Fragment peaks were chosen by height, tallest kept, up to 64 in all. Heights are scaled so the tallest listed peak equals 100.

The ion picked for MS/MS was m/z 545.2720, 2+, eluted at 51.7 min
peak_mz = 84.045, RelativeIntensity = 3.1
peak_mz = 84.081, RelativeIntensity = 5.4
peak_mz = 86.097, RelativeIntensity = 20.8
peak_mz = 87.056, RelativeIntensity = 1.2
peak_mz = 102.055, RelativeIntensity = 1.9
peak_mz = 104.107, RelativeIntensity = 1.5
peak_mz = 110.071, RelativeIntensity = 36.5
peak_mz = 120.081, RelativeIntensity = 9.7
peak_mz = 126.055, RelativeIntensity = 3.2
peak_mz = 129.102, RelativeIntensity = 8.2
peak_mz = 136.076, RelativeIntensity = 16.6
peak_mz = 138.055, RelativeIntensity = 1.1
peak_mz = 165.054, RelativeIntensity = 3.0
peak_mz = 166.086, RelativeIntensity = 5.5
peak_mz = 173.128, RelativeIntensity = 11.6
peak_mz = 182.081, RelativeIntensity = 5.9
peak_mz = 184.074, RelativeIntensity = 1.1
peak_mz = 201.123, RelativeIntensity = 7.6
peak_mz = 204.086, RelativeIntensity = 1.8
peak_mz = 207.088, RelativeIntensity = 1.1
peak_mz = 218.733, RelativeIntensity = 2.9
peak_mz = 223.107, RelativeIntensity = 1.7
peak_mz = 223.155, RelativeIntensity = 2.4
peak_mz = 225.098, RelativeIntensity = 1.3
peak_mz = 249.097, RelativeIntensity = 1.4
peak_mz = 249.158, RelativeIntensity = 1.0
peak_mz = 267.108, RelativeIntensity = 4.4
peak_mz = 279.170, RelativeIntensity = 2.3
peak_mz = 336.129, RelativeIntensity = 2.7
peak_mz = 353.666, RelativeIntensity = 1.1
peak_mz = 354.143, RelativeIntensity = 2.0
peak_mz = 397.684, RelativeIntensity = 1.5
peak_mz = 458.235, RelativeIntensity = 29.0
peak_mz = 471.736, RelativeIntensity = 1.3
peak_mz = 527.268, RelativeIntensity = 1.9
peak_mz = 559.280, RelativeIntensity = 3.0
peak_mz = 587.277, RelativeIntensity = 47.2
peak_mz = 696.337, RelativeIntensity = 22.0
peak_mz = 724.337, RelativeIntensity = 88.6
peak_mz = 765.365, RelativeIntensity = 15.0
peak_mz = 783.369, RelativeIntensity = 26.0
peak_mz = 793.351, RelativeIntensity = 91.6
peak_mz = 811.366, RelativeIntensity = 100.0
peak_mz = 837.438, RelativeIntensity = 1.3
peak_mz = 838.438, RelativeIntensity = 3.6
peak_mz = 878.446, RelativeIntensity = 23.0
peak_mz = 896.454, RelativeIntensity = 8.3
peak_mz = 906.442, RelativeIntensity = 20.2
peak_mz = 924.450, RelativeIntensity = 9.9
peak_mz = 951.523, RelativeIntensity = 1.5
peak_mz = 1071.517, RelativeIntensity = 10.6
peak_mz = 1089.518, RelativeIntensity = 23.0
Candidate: RVSDEHSLF 0.98
Mods: none
Mass error: +4.0 ppm
Explained intensity: 80%
Backbone bonds with an ion: 5 of 8
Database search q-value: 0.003
Protein: Phosphoinositide 3-kinase regulatory subunit 4 (PIK3R4, Q99570)
Position in protein: 1000-1008
Species: Homo sapiens
Order taken from the database: R1-D4
Fragment annotation: Imm-E-H2O 84.045; Imm-L/I 86.097; Imm-E 102.055; Imm-H 110.071; Imm-F 120.081; y1 166.086; SL-CO internal 173.128; SL internal 201.123; HS-H2O internal 207.088; HS internal 225.098; EH-H2O internal 249.097; EH internal 267.108; y2 279.170; EHS-H2O internal 336.129; b6-H2O++ 353.666; EHS internal 354.143; b4 458.235; a5 559.280; b5 587.277; a6 696.337; b6 724.337; a7 783.369; b7-H2O 793.351; b7 811.366; a8 896.454; b8-H2O 906.442; b8 924.450

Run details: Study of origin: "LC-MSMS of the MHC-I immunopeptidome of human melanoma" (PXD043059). Sample species: Homo sapiens. Experimental condition: extract: MHC class I immunoprecipitated peptides. The analysis was done without digesting the sample with a protease. Instrument | orbitrap.